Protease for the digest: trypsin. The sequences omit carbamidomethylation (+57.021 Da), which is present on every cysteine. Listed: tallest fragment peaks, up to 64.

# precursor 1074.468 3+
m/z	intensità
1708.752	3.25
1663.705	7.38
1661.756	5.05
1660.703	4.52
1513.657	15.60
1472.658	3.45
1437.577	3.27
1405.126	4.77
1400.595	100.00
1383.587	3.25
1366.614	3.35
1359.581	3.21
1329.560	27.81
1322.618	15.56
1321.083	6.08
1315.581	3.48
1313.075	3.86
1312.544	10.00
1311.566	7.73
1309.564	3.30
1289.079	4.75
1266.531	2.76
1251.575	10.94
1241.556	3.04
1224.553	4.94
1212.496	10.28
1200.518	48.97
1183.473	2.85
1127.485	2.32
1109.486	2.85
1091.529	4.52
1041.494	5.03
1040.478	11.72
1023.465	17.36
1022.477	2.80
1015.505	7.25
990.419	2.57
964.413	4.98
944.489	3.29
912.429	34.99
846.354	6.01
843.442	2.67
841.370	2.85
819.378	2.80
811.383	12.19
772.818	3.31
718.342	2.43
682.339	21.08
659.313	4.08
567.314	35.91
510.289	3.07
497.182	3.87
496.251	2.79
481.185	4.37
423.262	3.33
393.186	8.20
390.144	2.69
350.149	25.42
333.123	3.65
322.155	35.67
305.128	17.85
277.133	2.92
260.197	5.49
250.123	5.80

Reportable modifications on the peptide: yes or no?
The answer is yes: oxidation on M3.

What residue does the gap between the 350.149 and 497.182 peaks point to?
The residue matching the gap of 147.033 is methionine (M) with oxidation, residue mass 147.035.

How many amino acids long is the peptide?
Residue count: 27.

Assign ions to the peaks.
260.197,y_2
322.155,a_2
350.149,b_2
390.144,CQT internal
393.186,PGTH internal
423.262,y_3
497.182,b_3
510.289,y_4
567.314,y_5
682.339,y_6
811.383,y_7
912.429,y_8
990.419,b_8
1022.477,y_9-H2O
1023.465,y_9-NH3
1040.478,y_9
1183.473,y_10-NH3
1200.518,y_10
1251.575,b_11-CH4SO
1311.566,y_11-H2O
1312.544,y_11-NH3
1315.581,b_11
1329.560,y_11
1383.587,y_12-NH3
1400.595,y_12
1513.657,y_13

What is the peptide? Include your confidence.
WYM[Oxidation]TPGTHPLDMDFIAECQTEDGSYLK [high]